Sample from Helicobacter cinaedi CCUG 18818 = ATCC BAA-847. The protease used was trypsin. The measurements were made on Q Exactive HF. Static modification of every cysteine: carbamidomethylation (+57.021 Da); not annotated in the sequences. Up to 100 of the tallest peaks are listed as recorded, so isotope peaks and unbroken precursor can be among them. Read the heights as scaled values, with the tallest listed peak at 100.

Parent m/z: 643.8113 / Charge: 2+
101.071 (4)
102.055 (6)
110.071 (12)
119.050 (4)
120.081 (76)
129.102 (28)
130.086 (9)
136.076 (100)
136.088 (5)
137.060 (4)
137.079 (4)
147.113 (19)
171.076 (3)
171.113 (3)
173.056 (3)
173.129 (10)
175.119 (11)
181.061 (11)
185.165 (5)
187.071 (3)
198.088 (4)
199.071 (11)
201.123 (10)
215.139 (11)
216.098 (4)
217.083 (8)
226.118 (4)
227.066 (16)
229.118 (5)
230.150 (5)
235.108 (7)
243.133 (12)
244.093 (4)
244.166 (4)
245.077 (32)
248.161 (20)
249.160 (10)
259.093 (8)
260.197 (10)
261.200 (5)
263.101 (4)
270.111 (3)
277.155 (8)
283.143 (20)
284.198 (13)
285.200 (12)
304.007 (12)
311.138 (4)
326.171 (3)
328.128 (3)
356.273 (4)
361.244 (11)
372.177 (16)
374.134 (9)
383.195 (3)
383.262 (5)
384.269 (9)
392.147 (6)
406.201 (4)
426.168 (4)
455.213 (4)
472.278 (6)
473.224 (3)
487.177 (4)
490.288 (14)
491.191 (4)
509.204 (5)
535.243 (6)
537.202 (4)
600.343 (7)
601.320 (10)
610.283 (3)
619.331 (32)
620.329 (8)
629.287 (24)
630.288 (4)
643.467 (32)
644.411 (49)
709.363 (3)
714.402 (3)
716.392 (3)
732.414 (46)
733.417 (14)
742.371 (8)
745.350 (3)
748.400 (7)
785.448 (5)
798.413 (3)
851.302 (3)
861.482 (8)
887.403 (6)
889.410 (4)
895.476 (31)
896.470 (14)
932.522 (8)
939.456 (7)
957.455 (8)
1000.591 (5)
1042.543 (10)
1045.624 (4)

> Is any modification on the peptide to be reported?
Nope.

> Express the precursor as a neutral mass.
Evaluating 2 × (m/z − 1.00728) gives 1285.608 Da.

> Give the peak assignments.
mz,ion
147.113,y1
248.161,y2
361.244,y3
490.288,y4
619.331,y5
732.414,y6
895.476,y7
1042.543,y8
245.077,b2
392.147,b3
129.102,y1-H2O
130.086,y1-NH3
230.150,y2-H2O
472.278,y4-H2O
601.320,y5-H2O
714.402,y6-H2O
227.066,b2-H2O
374.134,b3-H2O
537.202,b4-H2O
102.055,a1
217.083,a2
215.139,internal LT
235.108,internal DF-CO
243.133,internal LE
249.160,internal YL-CO
259.093,internal EE
263.101,internal DF
277.155,internal YL
283.143,internal FY-CO
311.138,internal FY
372.177,internal LEE
406.201,internal YLE
426.168,internal DFY
473.224,internal EELT
535.243,internal YLEE
120.081,Imm-F
136.076,Imm-Y
137.079,Imm-Y M+1
620.329,y5 M+1
733.417,y6 M+1

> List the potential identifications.
EDFYLEELTK (confidence 99%)

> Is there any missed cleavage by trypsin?
No, none.

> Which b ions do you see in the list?
b2 and b3.